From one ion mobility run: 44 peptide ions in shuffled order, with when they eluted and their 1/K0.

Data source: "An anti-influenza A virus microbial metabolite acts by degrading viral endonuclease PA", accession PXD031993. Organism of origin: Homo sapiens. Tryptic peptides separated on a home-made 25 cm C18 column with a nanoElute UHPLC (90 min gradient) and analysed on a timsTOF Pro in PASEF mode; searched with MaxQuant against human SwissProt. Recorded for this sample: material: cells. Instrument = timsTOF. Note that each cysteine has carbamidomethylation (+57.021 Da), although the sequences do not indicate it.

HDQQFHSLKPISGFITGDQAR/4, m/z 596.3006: 40.6 min, 1/K0 0.890
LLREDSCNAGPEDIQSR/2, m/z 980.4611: 19.1 min, 1/K0 1.147
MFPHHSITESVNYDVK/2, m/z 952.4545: 28.8 min, 1/K0 1.159
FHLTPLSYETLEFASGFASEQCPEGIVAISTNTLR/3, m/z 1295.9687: 86.2 min, 1/K0 1.199
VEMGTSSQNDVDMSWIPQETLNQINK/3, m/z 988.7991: 72.3 min, 1/K0 1.056
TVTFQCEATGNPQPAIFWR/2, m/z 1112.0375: 65.3 min, 1/K0 1.224
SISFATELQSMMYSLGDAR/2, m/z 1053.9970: 89.1 min, 1/K0 1.208
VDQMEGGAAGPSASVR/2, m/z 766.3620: 16.7 min, 1/K0 1.023
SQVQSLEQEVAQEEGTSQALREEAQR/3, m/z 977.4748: 52.4 min, 1/K0 1.183
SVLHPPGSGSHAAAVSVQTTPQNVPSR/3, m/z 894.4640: 26.6 min, 1/K0 1.038
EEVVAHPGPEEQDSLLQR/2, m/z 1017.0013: 31.2 min, 1/K0 1.182
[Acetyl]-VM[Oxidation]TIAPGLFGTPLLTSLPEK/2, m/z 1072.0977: 87.3 min, 1/K0 1.231
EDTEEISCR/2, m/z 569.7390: 9.2 min, 1/K0 0.874
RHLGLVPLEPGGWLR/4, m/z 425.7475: 57.8 min, 1/K0 0.797
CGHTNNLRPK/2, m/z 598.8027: 6.4 min, 1/K0 0.938
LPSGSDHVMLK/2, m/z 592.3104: 19.9 min, 1/K0 0.930
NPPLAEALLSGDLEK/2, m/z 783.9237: 70.0 min, 1/K0 1.064
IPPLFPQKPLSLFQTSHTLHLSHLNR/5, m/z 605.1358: 63.2 min, 1/K0 0.909
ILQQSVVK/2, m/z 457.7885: 17.4 min, 1/K0 0.838
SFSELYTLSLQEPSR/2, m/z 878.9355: 64.0 min, 1/K0 1.099
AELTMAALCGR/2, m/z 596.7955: 42.6 min, 1/K0 0.918
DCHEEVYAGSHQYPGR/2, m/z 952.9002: 12.9 min, 1/K0 1.099
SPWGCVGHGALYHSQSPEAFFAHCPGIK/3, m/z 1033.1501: 51.7 min, 1/K0 1.131
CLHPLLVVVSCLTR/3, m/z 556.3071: 71.7 min, 1/K0 0.874
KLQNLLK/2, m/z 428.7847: 17.1 min, 1/K0 0.805
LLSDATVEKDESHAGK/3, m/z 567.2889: 12.2 min, 1/K0 0.863
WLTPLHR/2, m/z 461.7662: 30.6 min, 1/K0 0.825
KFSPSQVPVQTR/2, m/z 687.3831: 19.9 min, 1/K0 0.976
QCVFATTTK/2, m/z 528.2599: 17.5 min, 1/K0 0.860
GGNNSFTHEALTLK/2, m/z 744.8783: 30.2 min, 1/K0 1.043
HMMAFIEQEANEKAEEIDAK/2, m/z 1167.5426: 48.0 min, 1/K0 1.337
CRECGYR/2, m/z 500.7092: 6.5 min, 1/K0 0.814
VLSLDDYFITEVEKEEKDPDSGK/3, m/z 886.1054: 69.0 min, 1/K0 1.072
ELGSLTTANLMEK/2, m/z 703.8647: 47.2 min, 1/K0 1.009
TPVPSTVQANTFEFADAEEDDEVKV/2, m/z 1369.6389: 65.4 min, 1/K0 1.346
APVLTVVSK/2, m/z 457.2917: 29.5 min, 1/K0 0.811
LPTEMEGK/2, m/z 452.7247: 14.7 min, 1/K0 0.809
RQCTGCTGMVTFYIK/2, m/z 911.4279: 43.0 min, 1/K0 1.129
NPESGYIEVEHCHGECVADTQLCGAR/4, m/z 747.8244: 31.9 min, 1/K0 0.971
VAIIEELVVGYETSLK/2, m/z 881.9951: 87.2 min, 1/K0 1.105
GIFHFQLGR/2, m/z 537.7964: 48.4 min, 1/K0 0.885
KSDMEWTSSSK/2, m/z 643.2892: 11.5 min, 1/K0 0.936
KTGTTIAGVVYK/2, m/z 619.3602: 21.3 min, 1/K0 0.967
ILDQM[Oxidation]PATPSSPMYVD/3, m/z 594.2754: 31.9 min, 1/K0 0.837